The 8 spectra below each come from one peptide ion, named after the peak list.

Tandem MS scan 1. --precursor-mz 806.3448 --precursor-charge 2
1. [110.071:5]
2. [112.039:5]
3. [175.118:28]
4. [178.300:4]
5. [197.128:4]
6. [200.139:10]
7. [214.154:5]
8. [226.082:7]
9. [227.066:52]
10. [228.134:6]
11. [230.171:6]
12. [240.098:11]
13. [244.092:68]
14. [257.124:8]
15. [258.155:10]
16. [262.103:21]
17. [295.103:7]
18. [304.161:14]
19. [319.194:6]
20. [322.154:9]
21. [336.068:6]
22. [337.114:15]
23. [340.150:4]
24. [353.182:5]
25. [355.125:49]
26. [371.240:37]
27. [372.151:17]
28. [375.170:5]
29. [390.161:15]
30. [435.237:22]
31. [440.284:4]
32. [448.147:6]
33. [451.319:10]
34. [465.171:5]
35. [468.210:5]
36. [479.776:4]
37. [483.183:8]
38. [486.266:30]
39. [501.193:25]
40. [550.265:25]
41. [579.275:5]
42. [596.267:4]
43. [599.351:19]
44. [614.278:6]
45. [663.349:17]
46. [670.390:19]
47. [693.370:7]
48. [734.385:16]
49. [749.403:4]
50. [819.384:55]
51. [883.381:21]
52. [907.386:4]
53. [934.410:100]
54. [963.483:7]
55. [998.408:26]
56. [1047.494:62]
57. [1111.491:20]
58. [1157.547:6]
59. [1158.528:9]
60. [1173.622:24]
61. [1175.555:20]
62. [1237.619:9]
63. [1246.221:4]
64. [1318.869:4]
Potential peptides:
1. [+42.0106]-SDQQLDC[+45.9877]ALDLM[+15.9949]R, highly likely, 90%
Peak labels: {"y1": 175.118, "y2": 322.154, "y3": 435.237, "y4": 550.265, "y5": 663.349, "y6": 734.385, "y7": 883.381, "y8": 998.408, "y9": 1111.491, "b4": 501.193, "b5": 614.278, "y2-CH4SO": 258.155, "y3-CH4SO": 371.240, "y4-CH4SO": 486.266, "y5-CH4SO": 599.351, "y6-CH4SO": 670.390, "y7-CH4SO": 819.384, "y8-CH4SO": 934.410, "y9-CH4SO": 1047.494, "y10-CH4SO": 1175.555, "b2-H2O": 227.066, "b3-H2O": 355.125, "b4-H2O": 483.183, "b5-H2O": 596.267, "int. DC[+45.9877]A": 336.068, "int. DQQ": 372.151}

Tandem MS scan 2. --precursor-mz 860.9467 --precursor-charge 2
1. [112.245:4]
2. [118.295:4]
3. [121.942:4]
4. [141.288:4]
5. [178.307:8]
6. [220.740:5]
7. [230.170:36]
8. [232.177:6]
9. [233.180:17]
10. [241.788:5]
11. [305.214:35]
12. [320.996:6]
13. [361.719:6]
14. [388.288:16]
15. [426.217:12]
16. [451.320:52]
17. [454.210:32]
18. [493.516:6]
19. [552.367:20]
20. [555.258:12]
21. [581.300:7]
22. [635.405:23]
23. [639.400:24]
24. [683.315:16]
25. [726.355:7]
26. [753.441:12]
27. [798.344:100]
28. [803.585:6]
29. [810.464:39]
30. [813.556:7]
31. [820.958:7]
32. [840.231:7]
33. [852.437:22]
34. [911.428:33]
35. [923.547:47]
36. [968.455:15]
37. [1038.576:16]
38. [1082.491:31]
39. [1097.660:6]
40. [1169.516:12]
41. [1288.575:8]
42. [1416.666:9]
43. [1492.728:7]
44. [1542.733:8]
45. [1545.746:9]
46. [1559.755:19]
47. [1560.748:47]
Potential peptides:
1. [+304.2071]-C[+45.9877]TQDLGNSTK[+304.2071], highly likely, 90%
Source protein: Talin-1 (Tln1, P26039); Protein positions: 1087-1096
Peak labels: {"y1": 451.320, "y2": 552.367, "y3": 639.400, "y4": 753.441, "y5": 810.464, "y6": 923.547, "y7": 1038.576, "b1": 454.210, "b2": 555.258, "b3": 683.315, "b4": 798.344, "b5": 911.428, "b6": 968.455, "b7": 1082.491, "b8": 1169.516, "a1": 426.217, "precursor-NH3²⁺": 852.437, "tag ion": 305.214}

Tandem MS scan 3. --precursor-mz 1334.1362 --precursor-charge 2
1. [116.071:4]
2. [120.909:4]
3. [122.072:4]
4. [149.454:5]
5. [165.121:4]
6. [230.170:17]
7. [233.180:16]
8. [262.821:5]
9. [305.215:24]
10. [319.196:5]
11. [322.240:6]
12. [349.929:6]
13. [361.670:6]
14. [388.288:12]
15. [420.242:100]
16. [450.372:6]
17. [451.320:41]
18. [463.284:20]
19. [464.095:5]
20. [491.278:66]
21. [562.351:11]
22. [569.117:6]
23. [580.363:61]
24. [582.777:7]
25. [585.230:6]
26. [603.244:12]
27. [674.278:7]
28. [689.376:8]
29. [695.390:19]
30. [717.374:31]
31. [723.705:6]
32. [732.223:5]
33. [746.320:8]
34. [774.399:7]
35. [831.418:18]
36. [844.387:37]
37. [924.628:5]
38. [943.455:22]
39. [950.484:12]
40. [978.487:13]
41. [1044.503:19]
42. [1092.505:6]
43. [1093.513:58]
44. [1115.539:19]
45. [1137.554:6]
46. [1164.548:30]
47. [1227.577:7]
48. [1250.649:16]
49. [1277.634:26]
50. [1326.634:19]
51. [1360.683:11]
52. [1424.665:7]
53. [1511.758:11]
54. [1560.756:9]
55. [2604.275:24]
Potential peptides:
1. [+304.2071]-DAPEGGFDAIM[+15.9949]QATVC[+45.9877]DEK[+304.2071], highly likely, 90%
Peak labels: {"y1": 451.320, "y2": 580.363, "y3": 695.390, "y4": 844.387, "y5": 943.455, "y6": 1044.503, "y7": 1115.539, "b1": 420.242, "b2": 491.278, "b4": 717.374, "b5": 774.399, "b6": 831.418, "b7": 978.487, "b8": 1093.513, "b9": 1164.548, "b10": 1277.634, "b11": 1424.665, "y2-H2O": 562.351, "y9-CH4SO": 1326.634, "a2": 463.284, "a4": 689.376, "int. PEGGFD": 603.244, "tag ion": 305.215}

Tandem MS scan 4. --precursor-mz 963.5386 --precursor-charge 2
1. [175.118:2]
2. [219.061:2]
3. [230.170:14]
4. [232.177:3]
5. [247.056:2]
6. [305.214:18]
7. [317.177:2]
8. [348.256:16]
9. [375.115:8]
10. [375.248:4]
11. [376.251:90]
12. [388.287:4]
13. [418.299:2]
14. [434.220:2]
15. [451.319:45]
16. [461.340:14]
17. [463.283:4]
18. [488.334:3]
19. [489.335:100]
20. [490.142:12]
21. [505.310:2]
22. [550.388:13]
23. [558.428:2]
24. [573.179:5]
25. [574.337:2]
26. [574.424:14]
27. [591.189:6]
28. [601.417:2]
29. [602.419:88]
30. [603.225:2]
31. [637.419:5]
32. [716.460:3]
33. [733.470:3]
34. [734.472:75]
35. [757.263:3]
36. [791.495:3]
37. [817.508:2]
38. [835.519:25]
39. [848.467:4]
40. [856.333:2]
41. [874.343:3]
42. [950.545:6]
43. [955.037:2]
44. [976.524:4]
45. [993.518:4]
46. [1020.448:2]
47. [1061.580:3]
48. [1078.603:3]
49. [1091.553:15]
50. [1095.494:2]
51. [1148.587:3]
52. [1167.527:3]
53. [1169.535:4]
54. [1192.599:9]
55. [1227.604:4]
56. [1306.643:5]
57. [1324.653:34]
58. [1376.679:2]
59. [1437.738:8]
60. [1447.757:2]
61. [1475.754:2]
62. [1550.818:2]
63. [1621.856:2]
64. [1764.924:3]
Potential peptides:
1. [+304.2071]-AILPC[+45.9877]QDTPSVK[+304.2071], highly likely, 90%
Source protein: Leukotriene A-4 hydrolase (Lta4h, P24527); Protein positions: 143-154
Peak labels: {"y1": 451.319, "y2": 550.388, "y3": 637.419, "y4": 734.472, "y5": 835.519, "y6": 950.545, "y7": 1078.603, "y8": 1227.604, "y9": 1324.653, "y10": 1437.738, "y11": 1550.818, "b1": 376.251, "b2": 489.335, "b3": 602.419, "b5": 848.467, "b6": 976.524, "b7": 1091.553, "b8": 1192.599, "b10": 1376.679, "b11": 1475.754, "y4-H2O": 716.460, "y5-H2O": 817.508, "y7-NH3": 1061.580, "y9-H2O": 1306.643, "a1": 348.256, "a2": 461.340, "a3": 574.424, "a11": 1447.757, "int. PC[+45.9877]-CO": 219.061, "int. PC[+45.9877]": 247.056, "int. PC[+45.9877]Q": 375.115, "int. PC[+45.9877]QD": 490.142, "int. PC[+45.9877]QDT": 591.189, "tag ion": 305.214}

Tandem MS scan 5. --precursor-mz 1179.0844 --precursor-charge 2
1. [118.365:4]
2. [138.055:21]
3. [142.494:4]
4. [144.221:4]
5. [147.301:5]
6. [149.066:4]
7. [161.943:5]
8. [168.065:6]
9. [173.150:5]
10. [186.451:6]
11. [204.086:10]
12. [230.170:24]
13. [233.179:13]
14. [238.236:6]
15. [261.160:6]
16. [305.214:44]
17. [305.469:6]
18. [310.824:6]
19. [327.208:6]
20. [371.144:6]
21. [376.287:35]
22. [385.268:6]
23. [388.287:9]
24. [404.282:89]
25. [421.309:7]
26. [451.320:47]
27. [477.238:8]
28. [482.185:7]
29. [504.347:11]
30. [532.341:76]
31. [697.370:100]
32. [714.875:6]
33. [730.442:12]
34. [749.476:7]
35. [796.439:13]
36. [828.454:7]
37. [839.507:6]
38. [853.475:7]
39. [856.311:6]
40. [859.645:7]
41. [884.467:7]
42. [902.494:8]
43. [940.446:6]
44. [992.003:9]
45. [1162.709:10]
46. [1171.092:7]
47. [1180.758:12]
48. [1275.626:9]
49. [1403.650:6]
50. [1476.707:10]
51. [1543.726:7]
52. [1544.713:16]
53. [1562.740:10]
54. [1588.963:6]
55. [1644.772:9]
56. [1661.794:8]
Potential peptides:
1. [+304.2071]-VQPTGDENEEASVPC[+45.9877]K[+304.2071], highly likely, 90%
Source protein: Ribosomal oxygenase 2 (Riox2, Q8CD15); Protein positions: 5-20
Peak labels: {"y1": 451.320, "y3": 697.370, "y4": 796.439, "b1": 404.282, "b2": 532.341, "b4": 730.442, "b6": 902.494, "b10": 1403.650, "b12-H2O": 1543.726, "b12-NH3": 1544.713, "a1": 376.287, "a2": 504.347, "tag ion": 305.214}

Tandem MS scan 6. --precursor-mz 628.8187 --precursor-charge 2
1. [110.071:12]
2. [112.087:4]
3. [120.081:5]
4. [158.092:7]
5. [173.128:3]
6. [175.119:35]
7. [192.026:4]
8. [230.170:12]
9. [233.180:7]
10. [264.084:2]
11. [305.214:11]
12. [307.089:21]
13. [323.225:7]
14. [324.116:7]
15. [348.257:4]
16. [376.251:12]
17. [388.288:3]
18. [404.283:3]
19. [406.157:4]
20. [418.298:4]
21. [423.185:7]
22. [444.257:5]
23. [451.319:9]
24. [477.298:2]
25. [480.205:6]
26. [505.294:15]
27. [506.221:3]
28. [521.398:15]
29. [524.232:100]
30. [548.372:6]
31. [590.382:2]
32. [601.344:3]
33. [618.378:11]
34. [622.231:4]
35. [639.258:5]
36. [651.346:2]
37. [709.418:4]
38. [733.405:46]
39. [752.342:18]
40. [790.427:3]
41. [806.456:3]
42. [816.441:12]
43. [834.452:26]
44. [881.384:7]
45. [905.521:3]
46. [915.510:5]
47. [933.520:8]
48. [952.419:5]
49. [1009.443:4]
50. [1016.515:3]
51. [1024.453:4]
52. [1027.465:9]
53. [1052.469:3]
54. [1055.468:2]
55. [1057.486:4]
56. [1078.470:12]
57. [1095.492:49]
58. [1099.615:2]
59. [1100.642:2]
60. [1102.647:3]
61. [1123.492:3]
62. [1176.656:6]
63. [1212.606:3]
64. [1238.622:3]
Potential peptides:
1. [+304.2071]-AELDTVC[+45.9877]R, highly likely, 90%
Peak labels: {"y1": 175.119, "y2": 324.116, "y3": 423.185, "y4": 524.232, "y5": 639.258, "y6": 752.342, "y7": 881.384, "b1": 376.251, "b2": 505.294, "b3": 618.378, "b4": 733.405, "b5": 834.452, "b6": 933.520, "y1-NH3": 158.092, "y2-NH3": 307.089, "y3-NH3": 406.157, "y4-H2O": 506.221, "y5-NH3": 622.231, "b5-H2O": 816.441, "b6-H2O": 915.510, "a1": 348.257, "a2": 477.298, "a3": 590.382, "a5": 806.456, "a6": 905.521, "immonium R-NH3": 112.087, "tag ion": 305.214}

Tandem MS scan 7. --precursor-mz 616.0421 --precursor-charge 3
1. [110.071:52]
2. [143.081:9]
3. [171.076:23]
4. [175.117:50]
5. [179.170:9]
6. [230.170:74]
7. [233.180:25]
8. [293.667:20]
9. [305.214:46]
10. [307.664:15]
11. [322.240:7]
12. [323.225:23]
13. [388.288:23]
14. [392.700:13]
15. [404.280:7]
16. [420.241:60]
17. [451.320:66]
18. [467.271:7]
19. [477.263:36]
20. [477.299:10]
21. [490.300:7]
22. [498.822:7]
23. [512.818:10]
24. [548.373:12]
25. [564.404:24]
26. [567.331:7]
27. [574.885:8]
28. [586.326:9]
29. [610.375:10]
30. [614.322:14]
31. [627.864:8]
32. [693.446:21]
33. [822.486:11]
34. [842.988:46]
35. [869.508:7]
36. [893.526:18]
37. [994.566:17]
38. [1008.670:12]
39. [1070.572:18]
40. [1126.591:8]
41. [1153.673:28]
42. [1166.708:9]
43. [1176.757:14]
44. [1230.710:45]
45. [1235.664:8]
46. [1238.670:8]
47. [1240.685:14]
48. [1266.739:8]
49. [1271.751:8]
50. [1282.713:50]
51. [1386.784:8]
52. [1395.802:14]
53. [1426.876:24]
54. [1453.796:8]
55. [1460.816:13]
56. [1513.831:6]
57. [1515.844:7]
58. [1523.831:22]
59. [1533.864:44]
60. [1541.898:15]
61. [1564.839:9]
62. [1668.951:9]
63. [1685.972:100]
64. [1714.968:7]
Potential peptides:
1. (+304.21)-DK(+304.21)TAEEIK(+304.21), almost certain, 99%
Explained intensity: 30%; Source protein: ATP synthase mitochondrial F1 complex assembly factor 1 (Atpaf1, Q811I0); Protein positions: 151-158
Peak labels: {"y1": 451.320, "y2": 564.404, "y3": 693.446, "y4": 822.486, "y5": 893.526, "y6": 994.566, "y7": 1426.876, "b1": 420.241, "b3²⁺": 477.299, "b4²⁺": 512.818, "b5": 1153.673, "b6": 1282.713, "b7": 1395.802, "tag ion": 305.214}

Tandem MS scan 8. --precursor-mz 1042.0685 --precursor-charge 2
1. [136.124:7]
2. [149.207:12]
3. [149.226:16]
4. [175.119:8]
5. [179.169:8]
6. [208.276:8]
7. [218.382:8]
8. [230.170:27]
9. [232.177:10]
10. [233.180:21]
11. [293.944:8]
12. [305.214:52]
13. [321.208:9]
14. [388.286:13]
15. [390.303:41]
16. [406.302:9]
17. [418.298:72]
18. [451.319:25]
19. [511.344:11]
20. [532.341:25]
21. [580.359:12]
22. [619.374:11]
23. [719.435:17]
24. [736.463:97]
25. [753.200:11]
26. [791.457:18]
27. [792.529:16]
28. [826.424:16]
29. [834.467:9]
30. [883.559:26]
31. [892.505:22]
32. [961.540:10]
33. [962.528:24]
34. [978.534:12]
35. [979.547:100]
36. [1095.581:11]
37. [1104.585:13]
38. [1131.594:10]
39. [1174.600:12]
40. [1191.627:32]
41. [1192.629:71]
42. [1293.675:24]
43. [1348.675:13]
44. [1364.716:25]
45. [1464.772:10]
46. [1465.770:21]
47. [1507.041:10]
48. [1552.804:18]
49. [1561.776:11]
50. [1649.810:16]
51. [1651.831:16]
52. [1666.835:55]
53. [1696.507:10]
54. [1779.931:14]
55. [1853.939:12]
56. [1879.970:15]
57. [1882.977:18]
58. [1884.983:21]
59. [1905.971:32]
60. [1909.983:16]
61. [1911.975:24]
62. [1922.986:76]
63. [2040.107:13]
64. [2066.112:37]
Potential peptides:
1. (+304.21)-INSTATPDQDREK(+304.21), almost certain, 99%
Explained intensity: 42%; Source protein: STE20-like serine/threonine-protein kinase (Slk, O54988); Protein positions: 1090-1102
Peak labels: {"y1": 451.319, "y2": 580.359, "y3": 736.463, "y5": 979.547, "y7": 1191.627, "y10": 1464.772, "b1": 418.298, "b2": 532.341, "b3": 619.374, "b5": 791.457, "b6": 892.505, "b8": 1104.585, "y3-NH3": 719.435, "y4-NH3": 834.467, "y5-H2O": 961.540, "y5-NH3": 962.528, "y7-NH3": 1174.600, "a1": 390.303, "tag ion": 305.214}

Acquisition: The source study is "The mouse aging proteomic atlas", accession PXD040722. The sample under study is from Mus musculus. The peptides result from digestion with trypsin. Mass spectrometer: Orbitrap Fusion Lumos.